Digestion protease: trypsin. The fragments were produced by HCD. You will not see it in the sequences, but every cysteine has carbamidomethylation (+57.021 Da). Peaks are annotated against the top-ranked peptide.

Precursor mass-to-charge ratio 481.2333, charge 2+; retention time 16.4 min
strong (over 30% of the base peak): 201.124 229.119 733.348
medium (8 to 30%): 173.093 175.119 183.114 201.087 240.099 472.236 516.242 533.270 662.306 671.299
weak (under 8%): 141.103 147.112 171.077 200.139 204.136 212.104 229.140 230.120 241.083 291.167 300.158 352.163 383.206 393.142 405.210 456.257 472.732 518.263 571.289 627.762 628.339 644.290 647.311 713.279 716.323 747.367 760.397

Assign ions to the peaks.
y1 at 147.112, int(AE-CO) at 173.093, int(AE) at 201.087, a2 at 201.124, y2 at 204.136, b2 at 229.119, b2 isotope at 230.120, y3 at 291.167, b3 at 300.158, y4 at 405.210, y5-NH3 at 516.242, y5 at 533.270, y6 at 662.306, b6 at 671.299, y7-NH3 at 716.323, y7 at 733.348

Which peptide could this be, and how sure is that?
DLAEQNSGK
Estimated confidence: 0.99

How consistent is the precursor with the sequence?
The calculated value is m/z 481.2329, and the resulting error is +0.8 ppm.

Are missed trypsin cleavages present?
None present.